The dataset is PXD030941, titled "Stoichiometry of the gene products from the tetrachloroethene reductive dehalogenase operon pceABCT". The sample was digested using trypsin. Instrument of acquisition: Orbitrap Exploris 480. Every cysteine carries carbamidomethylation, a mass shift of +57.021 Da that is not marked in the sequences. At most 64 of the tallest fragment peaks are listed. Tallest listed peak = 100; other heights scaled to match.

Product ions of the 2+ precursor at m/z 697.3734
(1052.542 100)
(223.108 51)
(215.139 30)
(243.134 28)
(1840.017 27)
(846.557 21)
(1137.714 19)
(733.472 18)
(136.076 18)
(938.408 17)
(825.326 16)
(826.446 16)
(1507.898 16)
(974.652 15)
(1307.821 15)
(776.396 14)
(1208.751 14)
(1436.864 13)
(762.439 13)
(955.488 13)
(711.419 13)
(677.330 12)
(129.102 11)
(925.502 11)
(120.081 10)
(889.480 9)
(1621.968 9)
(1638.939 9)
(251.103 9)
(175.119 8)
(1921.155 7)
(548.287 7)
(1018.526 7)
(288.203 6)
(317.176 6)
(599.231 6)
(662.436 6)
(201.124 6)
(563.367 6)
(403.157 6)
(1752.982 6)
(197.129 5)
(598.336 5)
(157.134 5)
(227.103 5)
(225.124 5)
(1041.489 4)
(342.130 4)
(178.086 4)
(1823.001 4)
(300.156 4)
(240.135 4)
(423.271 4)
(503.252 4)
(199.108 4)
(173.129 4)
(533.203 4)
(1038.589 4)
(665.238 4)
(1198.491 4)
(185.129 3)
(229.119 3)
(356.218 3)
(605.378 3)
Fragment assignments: 175.119: y1, 288.203: y2, 598.336: y4, 711.419: y5, 826.446: y6, 955.488: y7, 1052.542: y8, 243.134: b2, 225.124: b2-H2O, 215.139: a2, 342.130: internal PED, 120.081: immonium F, 136.076: immonium Y
Assignment: ELVPEDLFYIR
Probability: 0.99
Alternatives: none
Mods: none
Elemental formula: C66H100N14O19
Share of listed intensity explained: 35%
Bond coverage: 8 of 10